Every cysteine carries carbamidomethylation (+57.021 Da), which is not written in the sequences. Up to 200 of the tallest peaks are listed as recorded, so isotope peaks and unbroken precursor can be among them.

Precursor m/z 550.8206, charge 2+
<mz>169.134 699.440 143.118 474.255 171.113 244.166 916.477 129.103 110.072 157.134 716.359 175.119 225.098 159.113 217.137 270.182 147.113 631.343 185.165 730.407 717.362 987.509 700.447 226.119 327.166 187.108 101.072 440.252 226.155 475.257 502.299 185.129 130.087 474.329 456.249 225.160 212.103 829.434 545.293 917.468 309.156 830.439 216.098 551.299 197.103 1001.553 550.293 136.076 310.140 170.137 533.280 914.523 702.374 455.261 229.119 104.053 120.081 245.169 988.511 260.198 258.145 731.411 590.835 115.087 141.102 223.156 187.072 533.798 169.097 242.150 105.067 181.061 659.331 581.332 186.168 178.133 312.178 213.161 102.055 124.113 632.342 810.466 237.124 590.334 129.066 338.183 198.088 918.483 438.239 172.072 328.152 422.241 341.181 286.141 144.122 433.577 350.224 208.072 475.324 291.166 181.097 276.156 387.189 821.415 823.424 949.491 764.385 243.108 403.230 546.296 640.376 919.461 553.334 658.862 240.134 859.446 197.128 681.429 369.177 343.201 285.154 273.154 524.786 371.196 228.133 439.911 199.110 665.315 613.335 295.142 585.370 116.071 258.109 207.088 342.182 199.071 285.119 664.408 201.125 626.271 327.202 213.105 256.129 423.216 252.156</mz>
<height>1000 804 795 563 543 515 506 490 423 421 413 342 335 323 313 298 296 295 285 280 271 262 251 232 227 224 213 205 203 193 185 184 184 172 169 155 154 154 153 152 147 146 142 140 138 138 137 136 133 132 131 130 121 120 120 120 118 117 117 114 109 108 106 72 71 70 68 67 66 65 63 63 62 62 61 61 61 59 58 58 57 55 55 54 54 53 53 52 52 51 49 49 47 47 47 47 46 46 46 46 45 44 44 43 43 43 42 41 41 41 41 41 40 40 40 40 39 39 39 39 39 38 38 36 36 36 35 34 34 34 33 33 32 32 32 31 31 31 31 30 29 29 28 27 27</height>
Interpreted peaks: y1 +K 147.11; y2 +L 260.20; y4 +TL 474.33; y6 +PQ 699.44; y6^2 350.22; y8 +SQ 914.52; b2 +VS 187.11; y1-H2O 129.10; y1-NH3 130.09; y6-H2O 681.43; y7-NH3 810.47; b2-H2O 169.10; b3-H2O 256.13; b8-H2O 823.42; a2 159.11; imm(Q) 101.07; y6 iso1 700.45
Best candidate: VSSQPQTLLK, 0.99
Mods: none
Calculated monoisotopic mass: 1099.6237 Da
Bond coverage: 5 of 9
Protein: Uncharacterized protein (NCU05338, Q1K8J3)
Taxon: Neurospora crassa
Residues the ladder does not order: V1-S2, S3-Q4, P5-Q6, T7-L8

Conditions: Species: Neurospora crassa. The digesting enzyme was trypsin. Mass spectrometer used: Q Exactive.